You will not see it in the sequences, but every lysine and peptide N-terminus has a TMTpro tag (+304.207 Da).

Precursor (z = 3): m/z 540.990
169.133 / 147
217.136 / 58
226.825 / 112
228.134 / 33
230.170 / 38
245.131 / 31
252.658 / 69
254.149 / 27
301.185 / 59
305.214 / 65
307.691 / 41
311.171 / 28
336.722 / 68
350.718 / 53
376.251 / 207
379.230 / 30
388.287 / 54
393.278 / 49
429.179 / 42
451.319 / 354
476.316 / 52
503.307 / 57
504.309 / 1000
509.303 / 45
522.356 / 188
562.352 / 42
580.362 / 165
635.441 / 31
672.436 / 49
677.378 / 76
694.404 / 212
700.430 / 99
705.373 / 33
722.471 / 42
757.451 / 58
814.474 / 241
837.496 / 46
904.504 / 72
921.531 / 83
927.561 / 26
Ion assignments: 451.319 (y1+), 580.362 (y2+), 694.404 (y3+), 921.531 (y6+), 376.251 (b1+), 504.309 (b2+), 700.430 (b4+), 757.451 (b5+), 814.474 (b6+), 927.561 (b7+), 562.352 (y2-H2O+), 677.378 (y3-NH3+), 904.504 (y6-NH3+), 476.316 (a2+), 672.436 (a4+), 228.134 (internal LN), 254.149 (internal PVG), 311.171 (internal PVGG), 305.214 (tag ion)
Matches: {"AQPVGGLNEK": 0.99}
Modifications: only the fixed ones
Molecular formula: C59[13C]14H123N15[15N]4O21
Theoretical neutral mass: 1619.9492 Da
Share of listed intensity explained: 69%
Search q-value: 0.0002

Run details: Digestion protease: trypsin. Acquisition instrument: Orbitrap Fusion Lumos.